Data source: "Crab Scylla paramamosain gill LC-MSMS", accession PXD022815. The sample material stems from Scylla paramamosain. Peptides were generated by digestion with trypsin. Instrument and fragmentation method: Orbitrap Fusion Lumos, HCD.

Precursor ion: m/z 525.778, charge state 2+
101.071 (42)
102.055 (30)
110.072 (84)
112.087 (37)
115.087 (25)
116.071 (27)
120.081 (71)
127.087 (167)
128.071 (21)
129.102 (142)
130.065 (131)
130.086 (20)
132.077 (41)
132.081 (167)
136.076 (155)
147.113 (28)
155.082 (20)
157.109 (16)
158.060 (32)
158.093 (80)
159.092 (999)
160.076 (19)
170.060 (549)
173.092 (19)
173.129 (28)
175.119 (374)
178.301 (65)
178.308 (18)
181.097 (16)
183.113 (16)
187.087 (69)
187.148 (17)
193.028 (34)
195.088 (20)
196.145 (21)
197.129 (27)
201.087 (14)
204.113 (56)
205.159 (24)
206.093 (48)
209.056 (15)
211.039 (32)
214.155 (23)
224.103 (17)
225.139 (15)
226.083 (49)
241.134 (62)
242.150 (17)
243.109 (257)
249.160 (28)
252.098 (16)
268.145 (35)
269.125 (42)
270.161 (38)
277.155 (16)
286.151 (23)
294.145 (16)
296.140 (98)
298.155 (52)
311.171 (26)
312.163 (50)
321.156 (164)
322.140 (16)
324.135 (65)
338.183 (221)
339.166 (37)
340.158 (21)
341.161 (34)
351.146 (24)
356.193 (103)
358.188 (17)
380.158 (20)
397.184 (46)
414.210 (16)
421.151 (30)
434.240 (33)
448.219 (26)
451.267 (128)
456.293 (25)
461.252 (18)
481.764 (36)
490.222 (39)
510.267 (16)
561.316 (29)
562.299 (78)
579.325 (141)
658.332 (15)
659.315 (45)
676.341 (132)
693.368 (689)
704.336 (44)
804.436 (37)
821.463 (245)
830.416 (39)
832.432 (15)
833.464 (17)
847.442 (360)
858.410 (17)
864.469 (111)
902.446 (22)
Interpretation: WK[+43.0058]NQIYR
Conf.: 85%
Mods: carbamylation on K2 | Molecular formula: C48H71N15O12 | Calculated mass: 1049.5407 Da | Share of listed intensity explained: 55% | From protein: Integrin alpha-2 domain-containing protein (O3P69_016477, A0AAW0TEJ4) | Residues: 154-160 | Order not fixed by the main ion series: none
Peaks accounted for:
175.119: y1 +R
338.183: y2 +Y
451.267: y3 +I
579.325: y4 +Q
693.368: y5 +N
864.469: y6 +K[+43.0058]
358.188: b2 +WK[+43.0058]
157.109: y1-H2O
158.093: y1-NH3
321.156: y2-NH3
434.240: y3-NH3
561.316: y4-H2O
562.299: y4-NH3
676.341: y5-NH3
847.442: y6-NH3
341.161: b2-NH3
214.155: QI-CO internal
242.150: QI internal
243.109: NQ internal
249.160: IY-CO internal
277.155: IY internal
286.151: K[+43.0058]N internal
356.193: NQI internal
414.210: K[+43.0058]NQ internal
101.071: imm(Q)
112.087: imm(R-NH3)
136.076: imm(Y)
159.092: imm(W)